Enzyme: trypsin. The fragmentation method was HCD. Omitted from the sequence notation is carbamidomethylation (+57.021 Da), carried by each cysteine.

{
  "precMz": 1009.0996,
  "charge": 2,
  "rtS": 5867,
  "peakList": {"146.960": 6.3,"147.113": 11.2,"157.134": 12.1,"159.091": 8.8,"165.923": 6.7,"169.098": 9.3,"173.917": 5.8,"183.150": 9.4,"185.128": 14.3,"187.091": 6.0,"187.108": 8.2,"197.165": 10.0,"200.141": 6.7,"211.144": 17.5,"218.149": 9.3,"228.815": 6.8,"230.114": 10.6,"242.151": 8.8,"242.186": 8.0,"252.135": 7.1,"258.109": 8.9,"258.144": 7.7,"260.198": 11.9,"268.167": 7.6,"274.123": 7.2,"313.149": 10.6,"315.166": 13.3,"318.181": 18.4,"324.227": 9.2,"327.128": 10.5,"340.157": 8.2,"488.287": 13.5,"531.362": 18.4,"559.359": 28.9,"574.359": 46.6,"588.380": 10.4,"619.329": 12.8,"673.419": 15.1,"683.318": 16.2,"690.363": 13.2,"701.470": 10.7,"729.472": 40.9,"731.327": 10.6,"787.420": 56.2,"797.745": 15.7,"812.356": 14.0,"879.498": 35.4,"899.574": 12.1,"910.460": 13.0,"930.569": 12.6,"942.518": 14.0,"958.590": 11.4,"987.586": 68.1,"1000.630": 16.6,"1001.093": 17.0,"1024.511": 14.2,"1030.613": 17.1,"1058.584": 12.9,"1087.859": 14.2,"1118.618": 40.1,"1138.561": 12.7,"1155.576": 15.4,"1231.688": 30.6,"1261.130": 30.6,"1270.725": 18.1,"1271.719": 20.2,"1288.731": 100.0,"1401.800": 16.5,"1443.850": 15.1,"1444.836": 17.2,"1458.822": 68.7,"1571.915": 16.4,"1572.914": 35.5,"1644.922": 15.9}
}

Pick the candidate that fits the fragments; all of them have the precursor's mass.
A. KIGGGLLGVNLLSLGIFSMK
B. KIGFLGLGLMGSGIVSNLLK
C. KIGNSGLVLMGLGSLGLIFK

B
Compare the matched b and y ions: 2 for A, 20 for B and 2 for C.

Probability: 99%
Assigned peaks:
y1+ 147.113
int VS-H2O 169.098
int VS 187.108
b2+ 242.186
int SGI 258.144
y2+ 260.198
int SNL 315.166
int IGF 318.181
a5+ 531.362
b5+ 559.359
y5+ 574.359
y6+ 673.419
a7+ 701.470
b7+ 729.472
b18++ 879.498
b9+ 899.574
y9+ 930.569
y10+ 987.586
b10+ 1030.613
y11+ 1118.618
b13+ 1231.688
y13-H2O+ 1270.725
y13-NH3+ 1271.719
y13+ 1288.731
y14+ 1401.800
b15+ 1443.850
y15+ 1458.822
y16+ 1571.915
b17+ 1644.922